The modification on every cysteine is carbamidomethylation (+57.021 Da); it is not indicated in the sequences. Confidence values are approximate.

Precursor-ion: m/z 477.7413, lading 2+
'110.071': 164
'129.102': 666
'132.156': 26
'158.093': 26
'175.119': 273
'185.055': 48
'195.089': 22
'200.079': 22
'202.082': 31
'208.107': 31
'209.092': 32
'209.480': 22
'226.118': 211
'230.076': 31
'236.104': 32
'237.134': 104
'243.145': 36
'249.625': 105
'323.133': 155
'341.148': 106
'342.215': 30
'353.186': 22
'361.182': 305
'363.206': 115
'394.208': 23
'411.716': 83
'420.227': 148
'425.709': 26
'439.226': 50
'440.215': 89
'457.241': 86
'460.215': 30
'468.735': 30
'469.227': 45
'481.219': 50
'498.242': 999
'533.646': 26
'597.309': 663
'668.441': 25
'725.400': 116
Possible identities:
1. DNKVHGER | 0.99
Modifications: none
Elemental formula: C38H63N15O14
Precursor error: +0.2 ppm
Cleavages seen: 6 of 7
Species: Homo sapiens
Neutral mass: 953.468 Da
Order not shown by the fragments: G6-E7
Fragment assignments: 175.119 [y1], 361.182 [y3], 498.242 [y4], 249.625 [y4²⁺], 597.309 [y5], 725.400 [y6], 363.206 [y6²⁺], 420.227 [y7²⁺], 230.076 [b2], 457.241 [b4], 158.093 [y1-NH3], 481.219 [y4-NH3], 411.716 [y7-NH3²⁺], 341.148 [b3-NH3], 439.226 [b4-H2O], 440.215 [b4-NH3], 202.082 [a2], 468.735 [parent-H2O²⁺], 469.227 [parent-NH3²⁺], 195.089 [HG internal], 237.134 [VH internal], 243.145 [NK internal], 342.215 [NKV internal], 110.071 [immonium H]

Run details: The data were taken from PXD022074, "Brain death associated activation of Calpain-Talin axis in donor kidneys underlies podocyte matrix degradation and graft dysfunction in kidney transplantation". The biological source of the sample is Homo sapiens. The enzyme used for digestion was trypsin. MS instrument: Q Exactive HF.